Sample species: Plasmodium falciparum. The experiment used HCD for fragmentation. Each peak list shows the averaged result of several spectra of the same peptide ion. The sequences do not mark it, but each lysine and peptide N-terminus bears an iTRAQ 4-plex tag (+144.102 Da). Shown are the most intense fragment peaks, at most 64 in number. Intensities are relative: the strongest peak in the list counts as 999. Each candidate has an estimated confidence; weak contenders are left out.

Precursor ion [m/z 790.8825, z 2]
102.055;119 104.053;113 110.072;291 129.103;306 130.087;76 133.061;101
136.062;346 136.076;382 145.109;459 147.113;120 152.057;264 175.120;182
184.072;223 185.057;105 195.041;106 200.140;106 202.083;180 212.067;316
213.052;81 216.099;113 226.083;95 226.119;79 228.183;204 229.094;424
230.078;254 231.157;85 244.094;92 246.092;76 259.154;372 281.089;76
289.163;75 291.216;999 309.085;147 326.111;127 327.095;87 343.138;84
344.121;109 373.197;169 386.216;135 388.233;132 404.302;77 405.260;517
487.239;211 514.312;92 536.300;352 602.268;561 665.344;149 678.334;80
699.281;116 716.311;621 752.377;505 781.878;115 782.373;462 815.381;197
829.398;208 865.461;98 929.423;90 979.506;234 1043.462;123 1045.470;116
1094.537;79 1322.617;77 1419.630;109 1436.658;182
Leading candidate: NNNDNISEMNK
Probability correct: 0.99
Not ruled out: none
Mods: only the fixed ones
Molecular formula: C57[13C]6H105N19[15N]2O24S
Intensity explained: 60%
Bonds covered: 10 of 10
Residues whose order the peaks leave open: none
Identified fragments:
102.055;119[immonium E] 104.053;113[immonium M] 110.072;291[?] 129.103;306[?] 130.087;76[?] 133.061;101[?]
136.062;346[?] 136.076;382[?] 145.109;459[intact tag] 147.113;120[?] 152.057;264[?] 175.120;182[?]
184.072;223[?] 185.057;105[?] 195.041;106[?] 200.140;106[?] 202.083;180[internal ND-28] 212.067;316[?]
213.052;81[?] 216.099;113[?] 226.083;95[?] 226.119;79[?] 228.183;204[?] 229.094;424[internal NN]
230.078;254[internal ND] 231.157;85[a1] 244.094;92[?] 246.092;76[internal MN] 259.154;372[b1] 281.089;76[?]
289.163;75[?] 291.216;999[y1] 309.085;147[?] 326.111;127[?] 327.095;87[?] 343.138;84[?]
344.121;109[internal NND] 373.197;169[b2] 386.216;135[?] 388.233;132[y2-17] 404.302;77[?] 405.260;517[y2]
487.239;211[b3] 514.312;92[?] 536.300;352[y3] 602.268;561[b4] 665.344;149[y4] 678.334;80[?]
699.281;116[b5-17] 716.311;621[b5] 752.377;505[y5] 781.878;115[precursor-18(2+)] 782.373;462[precursor-17(2+)] 815.381;197[?]
829.398;208[b6] 865.461;98[y6] 929.423;90[?] 979.506;234[y7] 1043.462;123[?] 1045.470;116[b8]
1094.537;79[y8] 1322.617;77[y10] 1419.630;109[?] 1436.658;182[?]